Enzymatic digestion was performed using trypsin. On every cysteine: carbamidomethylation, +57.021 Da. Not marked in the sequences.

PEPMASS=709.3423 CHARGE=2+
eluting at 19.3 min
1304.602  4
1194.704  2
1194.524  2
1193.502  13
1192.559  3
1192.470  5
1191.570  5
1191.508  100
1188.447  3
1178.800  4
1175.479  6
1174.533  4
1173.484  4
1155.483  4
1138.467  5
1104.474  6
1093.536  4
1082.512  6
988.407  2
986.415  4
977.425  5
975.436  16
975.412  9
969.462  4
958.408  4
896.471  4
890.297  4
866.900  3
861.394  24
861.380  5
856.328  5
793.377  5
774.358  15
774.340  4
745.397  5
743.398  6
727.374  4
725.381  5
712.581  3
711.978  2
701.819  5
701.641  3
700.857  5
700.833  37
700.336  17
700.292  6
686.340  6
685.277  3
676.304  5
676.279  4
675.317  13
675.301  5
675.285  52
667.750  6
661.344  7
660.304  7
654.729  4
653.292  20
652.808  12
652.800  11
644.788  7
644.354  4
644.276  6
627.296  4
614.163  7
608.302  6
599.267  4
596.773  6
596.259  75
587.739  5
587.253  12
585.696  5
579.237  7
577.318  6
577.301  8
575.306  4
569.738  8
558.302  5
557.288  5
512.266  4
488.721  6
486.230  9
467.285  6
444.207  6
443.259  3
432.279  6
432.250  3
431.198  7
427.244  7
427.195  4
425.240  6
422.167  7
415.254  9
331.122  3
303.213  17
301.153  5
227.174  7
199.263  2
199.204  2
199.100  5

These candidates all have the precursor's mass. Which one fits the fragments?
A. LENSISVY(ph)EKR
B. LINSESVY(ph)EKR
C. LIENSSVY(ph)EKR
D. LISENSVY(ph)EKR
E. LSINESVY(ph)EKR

Answer: D (LISENSVY(ph)EKR). Totals of matched b and y ions: 12 for A, 14 for B, 14 for C, 17 for D and 12 for E.

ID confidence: 99%
Ions assigned: 303.213 y2 +KR, 432.250 y3 +E, 675.285 y4 +Y(ph), 774.358 y5 +V, 861.380 y6 +S, 431.198 y6^2, 975.436 y7 +N, 1104.474 y8 +E, 1191.508 y9 +S, 596.259 y9^2, 1304.602 y10 +I, 652.800 y10^2, 227.174 b2 +LI, 443.259 b4 +SE, 557.288 b5 +N, 743.398 b7 +SV, 986.415 b8 +Y(ph), 958.408 y7-17, 1173.484 y9-18, 587.253 y9-18^2, 587.739 y9-17^2, 644.276 y10-17^2, 425.240 b4-18, 627.296 b6-17, 725.381 b7-18, 415.254 a4, 700.336 precursor-18^2, 700.833 precursor-17^2, 301.153 NSV internal, 444.207 ISEN internal